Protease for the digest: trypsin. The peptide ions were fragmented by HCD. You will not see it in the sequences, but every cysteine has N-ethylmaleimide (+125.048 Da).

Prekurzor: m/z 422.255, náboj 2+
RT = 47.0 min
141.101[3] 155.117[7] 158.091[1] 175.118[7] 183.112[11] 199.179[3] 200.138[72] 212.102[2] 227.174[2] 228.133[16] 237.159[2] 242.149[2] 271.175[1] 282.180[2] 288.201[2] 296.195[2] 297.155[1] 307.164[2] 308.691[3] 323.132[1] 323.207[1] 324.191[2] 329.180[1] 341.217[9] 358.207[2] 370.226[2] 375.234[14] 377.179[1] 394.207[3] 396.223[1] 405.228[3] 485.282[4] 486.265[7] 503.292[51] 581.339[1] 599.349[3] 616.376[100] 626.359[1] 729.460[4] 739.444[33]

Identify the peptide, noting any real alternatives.
* NLLQSIR, 99%

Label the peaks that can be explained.
158.09 → y1-NH3+
175.12 → y1+
199.18 → int(LL-CO)
200.14 → a2+
227.17 → int(LL)
228.13 → b2+
242.15 → int(LQ)
271.18 → y2-NH3+
288.20 → y2+
308.69 → y5++
323.21 → b3-H2O+
324.19 → b3-NH3+
329.18 → int(LQS)
341.22 → b3+
358.21 → y3-NH3+
375.23 → y3+
485.28 → y4-H2O+
486.27 → y4-NH3+
503.29 → y4+
599.35 → y5-NH3+
616.38 → y5+
729.46 → y6+

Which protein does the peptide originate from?
fumarate hydratase (RHTO0S_28e01222g, A0A061BHY4, Rhodotorula toruloides), residues 397 to 403; number of other genes with the same peptide: 2.

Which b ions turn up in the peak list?
b2 and b3.